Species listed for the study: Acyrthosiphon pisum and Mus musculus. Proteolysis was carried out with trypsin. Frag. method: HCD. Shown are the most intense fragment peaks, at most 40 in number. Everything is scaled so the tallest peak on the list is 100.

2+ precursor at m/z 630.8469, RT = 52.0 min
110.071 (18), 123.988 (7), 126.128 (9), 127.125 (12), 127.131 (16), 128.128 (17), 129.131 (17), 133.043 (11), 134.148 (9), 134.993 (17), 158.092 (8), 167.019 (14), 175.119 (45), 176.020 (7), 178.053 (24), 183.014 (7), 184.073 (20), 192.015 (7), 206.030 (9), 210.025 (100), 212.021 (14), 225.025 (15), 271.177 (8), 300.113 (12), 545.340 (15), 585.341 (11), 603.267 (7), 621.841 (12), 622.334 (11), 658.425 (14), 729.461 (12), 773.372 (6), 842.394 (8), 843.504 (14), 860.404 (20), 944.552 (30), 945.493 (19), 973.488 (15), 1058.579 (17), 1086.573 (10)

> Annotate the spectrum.
175.12 (y1 +R), 545.34 (y5), 658.43 (y6 +L), 729.46 (y7 +A), 843.50 (y8 +N), 944.55 (y9 +T), 603.27 (b5), 773.37 (b7 +LG), 860.40 (b8 +S), 973.49 (b9 +I), 1086.57 (b10 +L), 158.09 (y1-NH3), 271.18 (y2-NH3), 300.11 (b2-NH3), 842.39 (b8-H2O), 133.04 (a1), 945.49 (a9), 1058.58 (a10), 621.84 (precursor-H2O²⁺), 622.33 (precursor-NH3²⁺)

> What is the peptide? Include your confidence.
C[Carbamidomethyl]RTNALGSILR - 99%

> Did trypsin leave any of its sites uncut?
No cut occurred after R2, so the count is 1.

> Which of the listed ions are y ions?
y1, y5, y6, y7, y8 and y9.

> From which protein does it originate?
Asparaginyl-tRNA synthetase (Nars2, Q8BGV0, Mus musculus), residues 147 to 157.

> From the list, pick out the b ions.
b5, b7, b8, b9 and b10.